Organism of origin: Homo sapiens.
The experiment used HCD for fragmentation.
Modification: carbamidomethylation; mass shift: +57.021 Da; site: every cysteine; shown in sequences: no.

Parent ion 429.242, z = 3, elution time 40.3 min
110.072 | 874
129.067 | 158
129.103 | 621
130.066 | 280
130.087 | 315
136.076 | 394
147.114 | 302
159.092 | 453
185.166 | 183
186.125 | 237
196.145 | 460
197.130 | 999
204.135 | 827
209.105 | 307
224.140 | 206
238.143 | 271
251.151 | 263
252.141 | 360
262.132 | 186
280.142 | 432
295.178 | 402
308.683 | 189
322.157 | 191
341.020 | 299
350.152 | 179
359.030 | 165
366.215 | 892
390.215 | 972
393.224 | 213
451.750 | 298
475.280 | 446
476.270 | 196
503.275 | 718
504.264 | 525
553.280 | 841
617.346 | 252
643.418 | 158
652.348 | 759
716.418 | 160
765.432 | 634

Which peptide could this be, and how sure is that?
{"QLAAHLVYWGK": 0.99}

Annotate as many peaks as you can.
imm. H at 110.072, y1-H2O at 129.103, y1-NH3 at 130.087, imm. Y at 136.076, y1 at 147.114, imm. W at 159.092, y2-H2O at 186.125, y2 at 204.135, int. AH at 209.105, b2-H2O at 224.140, int. HL at 251.151, b5-H2O(2+) at 252.141, int. AAH at 280.142, b3-H2O at 295.178, b6-H2O(2+) at 308.683, int. YW-CO at 322.157, int. YW at 350.152, b4-H2O at 366.215, y3 at 390.215, int. LAAH at 393.224, y7(2+) at 451.750, b5-H2O at 503.275, b5-NH3 at 504.264, y4 at 553.280, b6-NH3 at 617.346, y5 at 652.348, b7-NH3 at 716.418, y6 at 765.432

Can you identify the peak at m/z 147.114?
m/z 147.114 corresponds to y1, i.e. the last residue (K), charge 1+.

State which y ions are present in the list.
y1, y2, y3, y4, y5, y6 and y7.